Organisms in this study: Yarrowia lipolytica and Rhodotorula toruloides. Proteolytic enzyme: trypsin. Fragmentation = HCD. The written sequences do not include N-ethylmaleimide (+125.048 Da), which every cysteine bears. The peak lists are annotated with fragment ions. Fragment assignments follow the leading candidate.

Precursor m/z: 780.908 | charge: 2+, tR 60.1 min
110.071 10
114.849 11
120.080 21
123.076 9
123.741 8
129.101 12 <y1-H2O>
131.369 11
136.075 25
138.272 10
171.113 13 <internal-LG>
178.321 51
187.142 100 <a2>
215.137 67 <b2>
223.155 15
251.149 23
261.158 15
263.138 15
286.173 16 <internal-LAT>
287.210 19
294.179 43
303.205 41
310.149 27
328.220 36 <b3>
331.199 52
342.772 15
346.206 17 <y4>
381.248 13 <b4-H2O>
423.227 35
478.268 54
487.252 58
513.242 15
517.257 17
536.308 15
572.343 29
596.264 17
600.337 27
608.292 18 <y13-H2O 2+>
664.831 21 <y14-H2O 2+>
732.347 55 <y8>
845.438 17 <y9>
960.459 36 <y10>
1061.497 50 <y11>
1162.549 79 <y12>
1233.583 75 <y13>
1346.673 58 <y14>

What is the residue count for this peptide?
The peptide has 16 residues.

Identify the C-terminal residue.
Lysine, i.e. K.

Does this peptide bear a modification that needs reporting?
No.

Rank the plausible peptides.
TILATTDLGDVDGAAK
Confidence: near certain
Alternatives: nothing close

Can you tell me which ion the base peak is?
You are looking at a2 at m/z 187.142, which corresponds to the first 2 residues (TI), charge 1+, minus CO.

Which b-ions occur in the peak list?
b2 and b3.

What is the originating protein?
ubiquitinyl hydrolase 1 (FGENESH: predicted gene_2.633, A0A0K3C9Q1, Rhodotorula toruloides), residues 815 to 830 (not unique: other genes encoding it, 1).

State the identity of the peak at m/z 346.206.
The peak at m/z 346.206 comes from y4, that is, the last 4 residues (GAAK), charge 1+.